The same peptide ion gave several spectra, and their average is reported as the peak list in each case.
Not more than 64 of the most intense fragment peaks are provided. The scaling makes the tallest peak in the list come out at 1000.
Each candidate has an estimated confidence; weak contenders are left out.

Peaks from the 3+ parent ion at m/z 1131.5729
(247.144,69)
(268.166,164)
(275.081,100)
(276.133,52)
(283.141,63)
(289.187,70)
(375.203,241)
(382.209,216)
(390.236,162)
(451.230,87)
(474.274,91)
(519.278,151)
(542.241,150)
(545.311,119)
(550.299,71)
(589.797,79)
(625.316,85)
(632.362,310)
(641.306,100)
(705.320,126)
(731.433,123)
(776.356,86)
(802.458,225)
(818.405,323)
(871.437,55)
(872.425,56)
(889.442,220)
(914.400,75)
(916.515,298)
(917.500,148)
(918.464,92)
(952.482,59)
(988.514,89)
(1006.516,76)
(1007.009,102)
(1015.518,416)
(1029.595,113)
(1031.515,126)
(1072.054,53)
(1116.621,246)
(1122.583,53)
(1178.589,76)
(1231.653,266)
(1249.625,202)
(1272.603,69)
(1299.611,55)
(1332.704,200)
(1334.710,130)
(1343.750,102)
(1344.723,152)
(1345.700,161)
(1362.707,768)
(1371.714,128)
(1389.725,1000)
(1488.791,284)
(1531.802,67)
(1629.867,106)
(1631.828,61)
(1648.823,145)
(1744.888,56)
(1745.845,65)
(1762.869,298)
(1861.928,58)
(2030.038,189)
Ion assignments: y3 +AAK = 289.187, y4 +T = 390.236, y5 +E = 519.278, y6 +L = 632.362, y7 +V = 731.433, y9 +NA = 916.515, y10 +I = 1029.595, y11 +S = 1116.621, y12 +D = 1231.653, y13 +T = 1332.704, y14 +G = 1389.725, y15 +V = 1488.791, y16 +C(cam) = 1648.823, b2 +VF = 247.144, b3 +Q = 375.203, b4 +V = 474.274, b5 +A = 545.311, b9 = 1031.515, b10 +F = 1178.589, b10++ = 589.797, b11 +A = 1249.625, b11++ = 625.316, b12 +L = 1362.707, b15 +PAV = 1629.867, b16 +N(deam) = 1744.888, y11-NH3++ = 550.299, y14-H2O = 1371.714, y17-H2O = 1745.845, y20-H2O++ = 1007.009, a12 = 1334.710, internal-PAV = 268.166, internal-FQ = 276.133
Rank 1: VFQVAKEN(deam)NFALPAVN(deam)C(cam)VGTDSINAVLETAAK (leaning, 80%); alternatively VFQVAKENN(deam)FALPAVN(deam)C(cam)VGTDSINAVLETAAK (doubtful, 20%)
Positional isomers that this scan does not fully resolve.
Protein match: Fructose-bisphosphate aldolase class 2 (fbaA, P0AB71)
Protein's organism: Escherichia coli

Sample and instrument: The analysed material came from Escherichia coli. Fragmentation used: HCD.